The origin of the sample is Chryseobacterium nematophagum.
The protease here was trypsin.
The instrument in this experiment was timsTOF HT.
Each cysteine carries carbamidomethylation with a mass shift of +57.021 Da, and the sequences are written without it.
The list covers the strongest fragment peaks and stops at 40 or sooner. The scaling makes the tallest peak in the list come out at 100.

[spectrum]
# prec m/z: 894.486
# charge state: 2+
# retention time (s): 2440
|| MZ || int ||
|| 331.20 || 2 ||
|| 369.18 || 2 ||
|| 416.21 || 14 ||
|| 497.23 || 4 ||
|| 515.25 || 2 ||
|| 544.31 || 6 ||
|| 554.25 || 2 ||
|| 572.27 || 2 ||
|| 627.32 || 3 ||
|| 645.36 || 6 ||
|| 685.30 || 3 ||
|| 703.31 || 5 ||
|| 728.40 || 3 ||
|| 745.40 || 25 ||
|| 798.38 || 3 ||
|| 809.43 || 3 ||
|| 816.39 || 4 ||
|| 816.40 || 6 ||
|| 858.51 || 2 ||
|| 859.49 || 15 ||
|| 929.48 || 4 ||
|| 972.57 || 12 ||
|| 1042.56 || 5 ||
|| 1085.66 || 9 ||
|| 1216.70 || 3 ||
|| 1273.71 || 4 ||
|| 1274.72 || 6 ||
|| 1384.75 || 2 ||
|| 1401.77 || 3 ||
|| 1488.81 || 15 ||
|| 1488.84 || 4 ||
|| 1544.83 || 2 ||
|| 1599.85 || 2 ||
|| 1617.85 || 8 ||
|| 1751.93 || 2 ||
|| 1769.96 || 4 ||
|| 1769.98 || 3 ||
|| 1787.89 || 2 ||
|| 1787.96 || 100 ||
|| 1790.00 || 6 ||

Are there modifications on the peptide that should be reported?
No, there is none to report.

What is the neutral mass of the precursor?
1786.957 Da = 2 × (m/z − 1.00728).

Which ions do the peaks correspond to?
1787.96 -> prec, 1488.81 -> y14, 859.49 -> y8, 416.21 -> y4, 972.57 -> y9, 1085.66 -> y10, 1617.85 -> y15, 645.36 -> y6, 544.31 -> y5, 1274.72 -> y12 M+1, 703.31 -> b7, 1042.56 -> b10, 816.39 -> b8, 1273.71 -> y12, 497.23 -> b5-H2O, 929.48 -> b9, 685.30 -> b7-H2O, 728.40 -> y7-H2O, 1401.77 -> y13, 809.43 -> y15++, 798.38 -> b8-H2O, 1216.70 -> y11, 369.18 -> b4-H2O, 572.27 -> b6, 1384.75 -> y13-NH3, 331.20 -> TTK internal, 1599.85 -> y15-H2O

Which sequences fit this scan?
{"GIESQGMLLLTTKPDGK": "almost certain"}

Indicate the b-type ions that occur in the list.
b6, b7, b8, b9 and b10.